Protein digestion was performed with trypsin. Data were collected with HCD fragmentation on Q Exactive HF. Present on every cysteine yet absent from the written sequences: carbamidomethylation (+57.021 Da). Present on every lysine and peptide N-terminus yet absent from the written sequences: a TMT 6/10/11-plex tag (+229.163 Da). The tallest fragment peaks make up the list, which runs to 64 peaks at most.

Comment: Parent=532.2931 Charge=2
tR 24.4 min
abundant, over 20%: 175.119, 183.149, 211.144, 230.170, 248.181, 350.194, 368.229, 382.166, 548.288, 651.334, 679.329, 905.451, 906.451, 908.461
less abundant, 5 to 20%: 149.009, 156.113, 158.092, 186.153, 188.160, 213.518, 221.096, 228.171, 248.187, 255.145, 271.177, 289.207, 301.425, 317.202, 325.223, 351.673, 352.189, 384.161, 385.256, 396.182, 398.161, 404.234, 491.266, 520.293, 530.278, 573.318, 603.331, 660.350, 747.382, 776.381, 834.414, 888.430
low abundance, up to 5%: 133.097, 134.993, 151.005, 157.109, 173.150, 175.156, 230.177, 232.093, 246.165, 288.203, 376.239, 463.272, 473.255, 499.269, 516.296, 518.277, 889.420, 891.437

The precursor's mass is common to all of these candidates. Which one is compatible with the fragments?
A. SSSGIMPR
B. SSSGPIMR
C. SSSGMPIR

Candidate C: SSSGMPIR. Matching the b and y ions to the spectrum gives 9 for A, 9 for B and 13 for C.

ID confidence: 0.99
Fragment ions:
- y1-H2O+, 157.109
- y1-NH3+, 158.092
- y1+, 175.119
- internal-PI-CO, 183.149
- internal-PI, 211.144
- whole tag, 230.170
- internal-SSG, 232.093
- y2-NH3+, 271.177
- y2+, 288.203
- a1+, 289.207
- b1+, 317.202
- y3-NH3+, 368.229
- a2+, 376.239
- y3+, 385.256
- b2+, 404.234
- a3+, 463.272
- b3-H2O+, 473.255
- b3+, 491.266
- y4-NH3+, 499.269
- y4+, 516.296
- a4+, 520.293
- b4-H2O+, 530.278
- b4+, 548.288
- y5+, 573.318
- a5+, 651.334
- y6+, 660.350
- b5+, 679.329
- y7+, 747.382
- b6+, 776.381